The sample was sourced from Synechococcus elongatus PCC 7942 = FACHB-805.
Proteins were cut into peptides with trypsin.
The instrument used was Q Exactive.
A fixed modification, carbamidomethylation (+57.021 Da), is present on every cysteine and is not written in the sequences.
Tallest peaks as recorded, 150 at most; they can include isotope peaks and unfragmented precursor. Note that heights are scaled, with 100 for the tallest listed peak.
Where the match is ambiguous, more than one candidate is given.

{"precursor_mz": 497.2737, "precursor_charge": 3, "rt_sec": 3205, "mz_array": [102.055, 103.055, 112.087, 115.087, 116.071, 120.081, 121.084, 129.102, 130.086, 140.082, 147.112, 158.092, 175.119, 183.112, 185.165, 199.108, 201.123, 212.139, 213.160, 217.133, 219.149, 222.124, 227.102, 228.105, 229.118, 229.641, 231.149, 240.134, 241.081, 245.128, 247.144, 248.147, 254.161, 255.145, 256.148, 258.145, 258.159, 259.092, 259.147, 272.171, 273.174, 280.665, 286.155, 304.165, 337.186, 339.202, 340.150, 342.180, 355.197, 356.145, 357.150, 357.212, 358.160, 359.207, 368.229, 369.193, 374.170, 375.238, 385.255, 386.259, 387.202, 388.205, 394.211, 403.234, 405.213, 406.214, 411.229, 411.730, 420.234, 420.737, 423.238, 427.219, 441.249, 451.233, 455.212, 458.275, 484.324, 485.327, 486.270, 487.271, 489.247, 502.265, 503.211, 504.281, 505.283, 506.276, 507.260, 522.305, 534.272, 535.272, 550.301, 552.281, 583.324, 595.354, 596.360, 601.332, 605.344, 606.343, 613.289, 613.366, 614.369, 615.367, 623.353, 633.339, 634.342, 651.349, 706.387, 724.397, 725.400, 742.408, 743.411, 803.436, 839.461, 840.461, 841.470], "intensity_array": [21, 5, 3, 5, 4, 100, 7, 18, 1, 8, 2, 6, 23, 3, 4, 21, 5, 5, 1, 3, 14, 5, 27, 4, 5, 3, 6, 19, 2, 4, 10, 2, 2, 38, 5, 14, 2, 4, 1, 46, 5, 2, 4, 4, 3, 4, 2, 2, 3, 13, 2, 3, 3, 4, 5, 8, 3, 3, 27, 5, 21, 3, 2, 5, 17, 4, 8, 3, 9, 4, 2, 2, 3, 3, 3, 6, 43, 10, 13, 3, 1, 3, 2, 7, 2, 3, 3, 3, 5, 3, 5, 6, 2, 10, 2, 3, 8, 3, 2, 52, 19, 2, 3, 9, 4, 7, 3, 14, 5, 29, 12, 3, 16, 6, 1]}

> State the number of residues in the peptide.
12 amino acid residues.

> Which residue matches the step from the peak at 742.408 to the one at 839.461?
The two peaks differ by 97.053; this matches proline (P), residue mass 97.053.

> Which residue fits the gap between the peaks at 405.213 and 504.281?
They sit 99.068 apart, and that matches valine (V) (residue mass 99.068).

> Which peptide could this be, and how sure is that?
EKFVFPEEVLPR
ID confidence: 99%

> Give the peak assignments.
120.081 imm F, 613.366 y5+, 272.171 y2+, 484.324 y4+, 255.145 y2-NH3+, 742.408 y6+, 227.102 internal-PE, 385.255 y3+, 175.119 y1+, 387.202 b3-H2O+, 199.108 internal-PE-CO, 102.055 a1+, 240.134 b2-H2O+, 614.369 y5+ isotope, 405.213 b3+, 839.461 y7+, 219.149 internal-FV-CO, 258.145 b2+, 724.397 y6-H2O+, 486.270 b4-H2O+, 356.145 internal-PEE, 743.411 y6+ isotope, 595.354 y5-H2O+, 247.144 internal-FV, 485.327 y4+ isotope, 420.234 y7++, 633.339 b5-H2O+, 411.229 y7-H2O++, 651.349 b5+, 504.281 b4+, 121.084 imm F isotope, 158.092 y1-NH3+, 840.461 y7+ isotope, 725.400 y6-H2O+ isotope, 229.118 internal-EV, 368.229 y3-NH3+, 273.174 y2+ isotope, 256.148 y2-NH3+ isotope, 201.123 internal-EV-CO, 386.259 y3+ isotope, 406.214 b3+ isotope, 259.092 internal-EE, 420.737 y7++ isotope, 245.128 internal-FP, 634.342 b5-H2O+ isotope, 185.165 internal-VL-CO, 228.105 internal-PE isotope, 375.238 internal-KFV, 388.205 b3-H2O+ isotope, 522.305 internal-KFVF, 112.087 imm R-NH3, 455.212 internal-PEEV, 374.170 internal-FPE, 217.133 internal-FP-CO, 358.160 internal-EEV, 623.353 a5+, 411.730 y7-H2O++ isotope, 487.271 b4-H2O+ isotope, 241.081 internal-EE-H2O, 615.367 y5+ 2nd isotope, 394.211 internal-FVF, 340.150 internal-EEV-H2O, 503.211 internal-FPEE, 505.283 b4+ isotope, 248.147 internal-FV isotope, 254.161 y2-H2O+, 596.360 y5-H2O+ isotope, 357.150 internal-PEE isotope, 841.470 y7+ 2nd isotope, 259.147 b2+ isotope, 213.160 internal-VL

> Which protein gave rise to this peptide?
Photosystem II D2 protein (psbD1, P11005), residues 337 to 348; the same sequence is also encoded elsewhere (other genes: 1).